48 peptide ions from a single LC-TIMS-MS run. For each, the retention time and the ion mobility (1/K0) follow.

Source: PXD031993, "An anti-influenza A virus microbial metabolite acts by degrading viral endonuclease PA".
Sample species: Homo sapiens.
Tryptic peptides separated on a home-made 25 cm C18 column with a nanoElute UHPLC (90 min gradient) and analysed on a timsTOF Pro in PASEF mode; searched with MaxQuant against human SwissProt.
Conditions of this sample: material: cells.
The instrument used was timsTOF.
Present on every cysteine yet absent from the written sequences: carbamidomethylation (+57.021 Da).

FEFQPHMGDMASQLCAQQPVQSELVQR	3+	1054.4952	64.9	1.054
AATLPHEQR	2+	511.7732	8.0	0.862
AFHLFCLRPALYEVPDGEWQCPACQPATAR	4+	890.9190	74.3	0.897
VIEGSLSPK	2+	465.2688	19.0	0.834
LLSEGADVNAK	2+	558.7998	18.7	0.917
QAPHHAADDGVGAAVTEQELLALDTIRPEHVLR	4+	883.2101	65.8	1.049
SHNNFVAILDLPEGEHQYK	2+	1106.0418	55.4	1.223
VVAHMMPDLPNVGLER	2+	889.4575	58.2	1.145
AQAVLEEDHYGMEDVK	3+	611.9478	33.9	0.856
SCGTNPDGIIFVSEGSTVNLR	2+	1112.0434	64.9	1.237
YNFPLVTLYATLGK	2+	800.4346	86.7	1.059
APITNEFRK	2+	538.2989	27.0	0.898
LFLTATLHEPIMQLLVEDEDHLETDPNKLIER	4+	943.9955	84.5	1.130
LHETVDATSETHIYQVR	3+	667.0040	27.7	0.978
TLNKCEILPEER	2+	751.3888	26.9	1.032
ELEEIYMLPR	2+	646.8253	61.8	0.949
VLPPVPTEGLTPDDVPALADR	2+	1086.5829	74.5	1.236
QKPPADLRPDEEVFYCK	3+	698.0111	36.1	0.932
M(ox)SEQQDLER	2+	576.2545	8.7	0.900
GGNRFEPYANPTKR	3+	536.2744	14.8	0.839
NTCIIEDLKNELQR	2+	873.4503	60.3	1.157
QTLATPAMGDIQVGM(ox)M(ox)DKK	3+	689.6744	36.3	0.915
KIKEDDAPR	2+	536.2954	6.6	0.902
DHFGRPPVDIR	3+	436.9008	25.9	0.817
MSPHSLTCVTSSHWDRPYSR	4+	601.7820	31.9	0.869
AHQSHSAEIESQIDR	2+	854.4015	10.9	1.097
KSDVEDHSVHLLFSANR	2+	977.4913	34.1	1.164
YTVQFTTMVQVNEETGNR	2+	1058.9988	58.9	1.192
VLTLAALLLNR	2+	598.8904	85.1	0.978
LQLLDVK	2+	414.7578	45.3	0.777
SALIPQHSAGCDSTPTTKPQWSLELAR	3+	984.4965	50.5	1.070
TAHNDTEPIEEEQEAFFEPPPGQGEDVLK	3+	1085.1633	61.9	1.074
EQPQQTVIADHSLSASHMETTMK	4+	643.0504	34.3	0.925
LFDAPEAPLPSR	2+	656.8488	50.1	0.951
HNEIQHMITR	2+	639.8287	10.6	0.953
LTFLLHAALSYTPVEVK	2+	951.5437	76.6	1.203
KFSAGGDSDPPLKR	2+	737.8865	12.2	1.010
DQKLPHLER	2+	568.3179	16.1	0.933
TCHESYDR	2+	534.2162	6.7	0.849
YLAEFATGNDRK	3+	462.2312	25.2	0.811
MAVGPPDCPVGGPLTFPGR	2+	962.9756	65.1	1.144
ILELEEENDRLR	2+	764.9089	36.3	1.077
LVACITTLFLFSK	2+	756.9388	87.1	1.024
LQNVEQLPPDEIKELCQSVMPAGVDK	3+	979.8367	70.3	1.058
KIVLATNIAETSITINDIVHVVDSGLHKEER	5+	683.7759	83.4	0.929
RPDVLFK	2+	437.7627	22.6	0.816
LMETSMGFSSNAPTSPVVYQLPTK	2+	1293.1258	68.7	1.346
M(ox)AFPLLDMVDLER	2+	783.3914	85.6	1.041